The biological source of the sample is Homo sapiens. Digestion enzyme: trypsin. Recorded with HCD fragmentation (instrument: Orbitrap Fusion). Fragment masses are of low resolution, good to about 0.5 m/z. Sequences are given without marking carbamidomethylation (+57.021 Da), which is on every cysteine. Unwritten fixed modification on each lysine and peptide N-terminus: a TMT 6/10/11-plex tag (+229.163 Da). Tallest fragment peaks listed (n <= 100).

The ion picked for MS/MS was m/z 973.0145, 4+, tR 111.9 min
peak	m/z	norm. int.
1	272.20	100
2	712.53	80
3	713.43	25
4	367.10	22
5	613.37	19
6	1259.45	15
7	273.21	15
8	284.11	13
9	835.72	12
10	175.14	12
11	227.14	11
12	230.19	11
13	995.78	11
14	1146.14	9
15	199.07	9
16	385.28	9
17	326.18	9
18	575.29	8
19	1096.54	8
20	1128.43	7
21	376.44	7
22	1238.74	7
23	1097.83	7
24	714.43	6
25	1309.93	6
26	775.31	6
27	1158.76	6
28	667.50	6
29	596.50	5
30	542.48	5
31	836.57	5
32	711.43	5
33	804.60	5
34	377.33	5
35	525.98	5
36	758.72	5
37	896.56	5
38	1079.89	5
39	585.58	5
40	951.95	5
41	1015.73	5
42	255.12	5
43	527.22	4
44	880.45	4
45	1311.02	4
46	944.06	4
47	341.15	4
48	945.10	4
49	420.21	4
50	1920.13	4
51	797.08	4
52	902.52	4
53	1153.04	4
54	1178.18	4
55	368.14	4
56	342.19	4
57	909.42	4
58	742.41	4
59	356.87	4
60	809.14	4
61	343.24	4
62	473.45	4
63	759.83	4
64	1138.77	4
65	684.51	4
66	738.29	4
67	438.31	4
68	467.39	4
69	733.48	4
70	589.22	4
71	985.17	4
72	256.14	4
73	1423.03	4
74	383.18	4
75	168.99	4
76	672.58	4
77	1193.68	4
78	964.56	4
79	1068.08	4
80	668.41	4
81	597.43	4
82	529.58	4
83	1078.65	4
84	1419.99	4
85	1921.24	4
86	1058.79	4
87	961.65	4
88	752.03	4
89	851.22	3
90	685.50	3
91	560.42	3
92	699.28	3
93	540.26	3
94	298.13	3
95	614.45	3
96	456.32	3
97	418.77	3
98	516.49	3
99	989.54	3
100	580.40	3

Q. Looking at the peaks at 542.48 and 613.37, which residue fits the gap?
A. The match is alanine (A): gap 70.89, residue mass 71.04.

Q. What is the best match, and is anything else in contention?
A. PQSAVPADTAAAPEVGPVLRPLYM(ox)DVQATTPLDPR
Chance of being right: 0.98
Other contenders: none

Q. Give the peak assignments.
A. y1 (175.14), y2 (272.20), b2-NH3 (438.31), b3 (542.48), y5-NH3 (580.40), b4 (613.37), b4 isotope (614.45), b5 (712.53), b5 isotope (713.43), b7 (880.45), b8 (995.78), b9-H2O (1078.65), b9 (1096.54), y10 (1097.83), b11 (1238.74), b12 (1309.93), b12 isotope (1311.02)

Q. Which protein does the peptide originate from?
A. Cysteine desulfurase (NFS1, Q9Y697), residues 38 to 72.